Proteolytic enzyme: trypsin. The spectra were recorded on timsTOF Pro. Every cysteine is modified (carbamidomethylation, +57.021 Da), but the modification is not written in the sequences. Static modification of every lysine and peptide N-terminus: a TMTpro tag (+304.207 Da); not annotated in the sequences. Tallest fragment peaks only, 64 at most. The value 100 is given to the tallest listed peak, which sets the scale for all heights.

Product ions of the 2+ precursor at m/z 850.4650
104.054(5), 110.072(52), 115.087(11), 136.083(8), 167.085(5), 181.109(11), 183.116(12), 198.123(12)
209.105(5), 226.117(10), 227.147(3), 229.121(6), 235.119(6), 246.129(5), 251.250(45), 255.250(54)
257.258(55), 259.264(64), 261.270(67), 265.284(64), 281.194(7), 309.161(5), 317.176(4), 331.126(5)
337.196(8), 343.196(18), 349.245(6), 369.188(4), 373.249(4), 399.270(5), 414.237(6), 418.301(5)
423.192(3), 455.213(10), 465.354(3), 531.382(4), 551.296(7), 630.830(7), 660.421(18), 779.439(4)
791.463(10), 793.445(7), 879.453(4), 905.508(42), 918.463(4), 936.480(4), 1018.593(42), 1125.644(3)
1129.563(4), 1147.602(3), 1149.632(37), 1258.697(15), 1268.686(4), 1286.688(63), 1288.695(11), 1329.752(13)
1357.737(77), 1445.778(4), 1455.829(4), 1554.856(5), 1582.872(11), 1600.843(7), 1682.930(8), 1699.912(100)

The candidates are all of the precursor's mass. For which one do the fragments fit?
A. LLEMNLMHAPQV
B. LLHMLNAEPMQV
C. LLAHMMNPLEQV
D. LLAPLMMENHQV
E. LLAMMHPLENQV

Answer: A, LLEMNLMHAPQV. Matches (b and y ions) = 13 for A, 3 for B, 3 for C, 3 for D and 3 for E.

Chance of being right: 0.99
Fragment assignments:
1699.912 → precursor
1357.737 → b9
1286.688 → b8
110.072 → imm(H)
1018.593 → b6
905.508 → b5
1149.632 → b7
343.196 → y3
660.421 → b3
1258.697 → a8
1582.872 → b11
791.463 → b4
551.296 → y5
229.121 → y2-17
414.237 → y4
104.054 → imm(M)
418.301 → b1
531.382 → b2
1268.686 → b8-18